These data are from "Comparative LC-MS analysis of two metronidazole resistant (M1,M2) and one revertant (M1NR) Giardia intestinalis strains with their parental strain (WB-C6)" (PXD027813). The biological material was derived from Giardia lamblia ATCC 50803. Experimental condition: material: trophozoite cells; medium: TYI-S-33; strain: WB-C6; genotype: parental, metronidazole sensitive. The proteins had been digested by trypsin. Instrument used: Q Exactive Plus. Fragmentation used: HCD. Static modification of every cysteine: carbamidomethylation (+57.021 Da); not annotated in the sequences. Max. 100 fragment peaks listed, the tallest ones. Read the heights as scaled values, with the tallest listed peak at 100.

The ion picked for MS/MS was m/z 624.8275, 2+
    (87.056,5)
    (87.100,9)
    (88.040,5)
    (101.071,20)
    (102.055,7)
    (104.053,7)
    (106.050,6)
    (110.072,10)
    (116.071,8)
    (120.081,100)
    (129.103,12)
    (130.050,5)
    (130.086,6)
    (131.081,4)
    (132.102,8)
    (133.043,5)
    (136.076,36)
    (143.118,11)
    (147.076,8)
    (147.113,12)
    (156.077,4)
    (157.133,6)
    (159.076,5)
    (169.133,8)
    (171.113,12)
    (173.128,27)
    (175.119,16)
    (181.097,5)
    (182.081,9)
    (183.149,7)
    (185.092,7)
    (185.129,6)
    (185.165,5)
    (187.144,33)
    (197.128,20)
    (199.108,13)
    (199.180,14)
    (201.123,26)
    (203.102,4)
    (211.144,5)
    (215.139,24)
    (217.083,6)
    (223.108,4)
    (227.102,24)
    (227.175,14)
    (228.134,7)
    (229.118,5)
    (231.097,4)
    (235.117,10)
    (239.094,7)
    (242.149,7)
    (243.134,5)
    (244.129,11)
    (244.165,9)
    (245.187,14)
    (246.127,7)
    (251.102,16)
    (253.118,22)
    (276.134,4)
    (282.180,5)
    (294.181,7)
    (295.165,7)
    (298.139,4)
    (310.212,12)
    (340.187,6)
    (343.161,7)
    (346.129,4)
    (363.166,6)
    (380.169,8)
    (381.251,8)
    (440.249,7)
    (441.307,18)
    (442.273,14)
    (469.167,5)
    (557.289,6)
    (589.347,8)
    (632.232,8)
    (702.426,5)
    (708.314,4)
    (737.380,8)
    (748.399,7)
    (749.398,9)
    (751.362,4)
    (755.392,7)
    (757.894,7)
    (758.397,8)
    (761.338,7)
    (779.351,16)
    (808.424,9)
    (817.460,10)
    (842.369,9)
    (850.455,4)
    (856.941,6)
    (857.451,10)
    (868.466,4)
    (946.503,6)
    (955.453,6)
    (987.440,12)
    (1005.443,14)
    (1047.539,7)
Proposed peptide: TLLNDPTIQFS (prob. 0.99)
Modified residues: none
Chemical formula: C56H89N13O19
Theoretical neutral mass: 1247.6398 Da
Precursor error: +0.5 ppm
Observed mass: 1247.640 Da
Order not shown by the fragments: T1-L2, L3-N4, P6-T7
Assigned peaks:
y1 106.050
y2 253.118
b2 215.139
b4 442.273
b5 557.289
b7 755.392
b8 868.466
y1-H2O 88.040
y3-H2O 363.166
b2-H2O 197.128
b3-H2O 310.212
b7-H2O 737.380
b8-H2O 850.455
a2 187.144
int LND 343.161
int PTIQ 440.249
Imm-N 87.056
Imm-Q 101.071
Imm-F 120.081